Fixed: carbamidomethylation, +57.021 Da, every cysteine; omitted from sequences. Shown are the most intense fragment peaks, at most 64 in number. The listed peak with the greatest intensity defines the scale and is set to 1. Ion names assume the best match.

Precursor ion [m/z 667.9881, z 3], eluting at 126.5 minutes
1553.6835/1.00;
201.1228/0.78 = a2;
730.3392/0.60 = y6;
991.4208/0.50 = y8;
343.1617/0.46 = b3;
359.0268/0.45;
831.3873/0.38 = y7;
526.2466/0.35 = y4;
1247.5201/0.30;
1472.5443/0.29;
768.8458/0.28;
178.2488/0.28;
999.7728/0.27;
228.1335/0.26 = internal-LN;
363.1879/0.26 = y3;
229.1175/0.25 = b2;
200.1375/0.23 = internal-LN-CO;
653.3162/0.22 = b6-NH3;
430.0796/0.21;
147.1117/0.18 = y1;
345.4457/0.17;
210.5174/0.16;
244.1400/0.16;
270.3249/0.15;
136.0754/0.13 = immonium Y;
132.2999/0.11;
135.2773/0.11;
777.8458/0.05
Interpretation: DLNIDVVLECTGFYTDK
Match confidence: confident
Could also be: none in contention
Chemical formula: C88H136N20O31S; Mass error: +1.2 ppm; Explained intensity: 53%; Cleavages seen: 8 of 16; Measured neutral mass: 2000.942 Da; Residues whose order the peaks leave open: D1-L2, I4-E9, G12-F13, T15-D16

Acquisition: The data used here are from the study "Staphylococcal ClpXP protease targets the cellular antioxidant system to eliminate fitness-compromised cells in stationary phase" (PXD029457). Source organism: Staphylococcus aureus. Digested with trypsin. Run on Orbitrap Fusion Lumos.